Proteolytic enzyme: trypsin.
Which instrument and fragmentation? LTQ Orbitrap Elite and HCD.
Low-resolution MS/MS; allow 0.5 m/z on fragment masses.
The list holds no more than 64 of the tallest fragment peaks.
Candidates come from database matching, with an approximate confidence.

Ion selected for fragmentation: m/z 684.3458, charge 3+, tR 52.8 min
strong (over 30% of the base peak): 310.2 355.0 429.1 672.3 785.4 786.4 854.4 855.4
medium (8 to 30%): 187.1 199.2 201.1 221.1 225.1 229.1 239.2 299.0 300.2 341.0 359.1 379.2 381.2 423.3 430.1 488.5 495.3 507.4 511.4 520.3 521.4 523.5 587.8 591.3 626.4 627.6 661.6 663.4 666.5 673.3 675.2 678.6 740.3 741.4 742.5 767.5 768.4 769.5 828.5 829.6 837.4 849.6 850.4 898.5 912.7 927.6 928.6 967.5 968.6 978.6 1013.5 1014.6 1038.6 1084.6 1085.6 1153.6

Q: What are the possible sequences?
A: ERLSGEILDAINNMGGAYK (99%)

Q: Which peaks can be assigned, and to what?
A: y2 (310.2); y3 (381.2); y5 (495.3); b9²⁺ (507.4); y6 (626.4); b6 (672.3); b6 isotope (673.3); parent-H2O³⁺ (678.6); y7 (740.3); b7 (785.4); b7 isotope (786.4); y8 (854.4); y8 isotope (855.4); b8 (898.5); y9 (967.5); y9 isotope (968.6); b9 (1013.5); b9 isotope (1014.6); y10 (1038.6); b10 (1084.6); y11 (1153.6)

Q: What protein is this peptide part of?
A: Small ribosomal subunit protein uS7 (rpsG, B8I5N6, Ruminiclostridium cellulolyticum), residues 118 to 136.

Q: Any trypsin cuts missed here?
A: The missed-cleavage count is 1, with no cut after R2.

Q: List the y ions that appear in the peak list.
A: y2, y3, y5, y6, y7, y8, y9, y10 and y11.